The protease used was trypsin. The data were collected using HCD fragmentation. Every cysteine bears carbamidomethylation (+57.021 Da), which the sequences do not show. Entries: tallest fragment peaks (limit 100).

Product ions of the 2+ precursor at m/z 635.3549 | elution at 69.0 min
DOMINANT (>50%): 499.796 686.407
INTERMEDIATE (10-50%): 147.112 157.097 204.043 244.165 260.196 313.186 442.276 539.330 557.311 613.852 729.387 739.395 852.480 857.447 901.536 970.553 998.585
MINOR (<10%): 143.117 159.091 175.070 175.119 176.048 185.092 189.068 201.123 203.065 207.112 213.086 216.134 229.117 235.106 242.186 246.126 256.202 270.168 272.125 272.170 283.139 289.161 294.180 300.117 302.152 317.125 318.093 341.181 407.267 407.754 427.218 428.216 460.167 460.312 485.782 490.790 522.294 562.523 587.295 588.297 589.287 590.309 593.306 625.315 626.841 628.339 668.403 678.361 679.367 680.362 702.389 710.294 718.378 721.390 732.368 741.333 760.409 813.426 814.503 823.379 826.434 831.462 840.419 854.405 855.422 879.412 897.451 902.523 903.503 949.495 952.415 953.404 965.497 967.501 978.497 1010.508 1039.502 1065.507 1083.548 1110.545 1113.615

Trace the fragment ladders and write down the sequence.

Precursor neutral mass is 1268.695 Da (m/z 635.3549, charge state 2+).

Here is the y series, read from the C-terminus and starting from water plus a proton (19.018):
y1 147.112: +128.094 = K
y2 260.196: +113.084 = L/I
y4 460.312: +200.116 = a mass that would fit L/I + S, or T + V
y6 686.407: +226.095 = a mass that would fit E + P
y7 814.503: +128.096 = K
y8 901.536: +87.033 = S
y9 998.585: +97.049 = P
y10 1113.615: +115.030 = D
The last y ion falls 156.09 short of MH+, which corresponds to a mass that would fit R, or G + V

b ladder (N-terminus first), start = proton (1.007):
b? 157.097: +156.090 = a mass that would fit R, or G + V
b? 272.125: +115.028 = D
b? 1010.508: +738.383 = an unresolved gap
The whole peptide (MH+ - H2O) lies 241.18 above the last b ion, matching a mass that would fit K + L/I

Reading, N- to C-terminus: <gap 156.090>DPSK<gap 226.095><gap 200.116>LK (unresolved stretches are given as masses). L stands for leucine or isoleucine, which have the same mass.

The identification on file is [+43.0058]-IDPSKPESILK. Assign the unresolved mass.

- [+43.0058]-I: calculated 156.090, observed 156.090
- PE: calculated 226.095, observed 226.095
- SI: calculated 200.116, observed 200.116
The peptide's calculated mass is 1268.698 Da.

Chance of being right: 99%
Explained peaks:
ion	m/z
y1+	147.112
y2+	260.196
y4+	460.312
y6+	686.407
y7+	814.503
y7++	407.754
y8+	901.536
y9+	998.585
y9++	499.796
y10+	1113.615
y10++	557.311
b1+	157.097
b2+	272.125
b6++	341.181
b9+	1010.508
y2-H2O+	242.186
y6-H2O+	668.403
y9-H2O++	490.790
b8-H2O+	879.412
precursor-NH3++	626.841
int. PS	185.092
int. SI	201.123
int. DP	213.086
int. SK	216.134
int. DPS	300.117
int. PSK	313.186
int. PESI	427.218
int. DPSK	428.216